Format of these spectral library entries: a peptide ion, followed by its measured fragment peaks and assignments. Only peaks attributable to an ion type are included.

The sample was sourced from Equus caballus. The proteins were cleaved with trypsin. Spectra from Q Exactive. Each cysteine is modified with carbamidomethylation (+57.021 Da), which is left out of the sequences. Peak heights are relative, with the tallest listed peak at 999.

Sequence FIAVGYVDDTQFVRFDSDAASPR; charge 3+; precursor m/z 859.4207
1158.551(320)[y21++] 1123.030(187)[y20++] 1073.497(559)[y19++] 1044.986(154)[y18++] 963.453(198)[y17++]
913.920(192)[y16++] 856.406(185)[y15++] 847.899(48)[y15-NH3++] 798.893(304)[y14++] 703.337(187)[y7+]
501.279(450)[y5+] 332.197(437)[b3+] 272.172(78)[y2+] 261.160(773)[b2+] 255.145(164)[y2-NH3+]
233.165(999)[a2+] 228.135(55)[internal AVG] 221.092(49)[internal GY] 193.097(75)[internal GY-CO] 175.119(69)[y1+]
171.113(114)[internal AV] 143.118(165)[internal AV-CO] 136.076(200)[imm. Y] 120.081(794)[imm. F]
Posterior probability: 0.99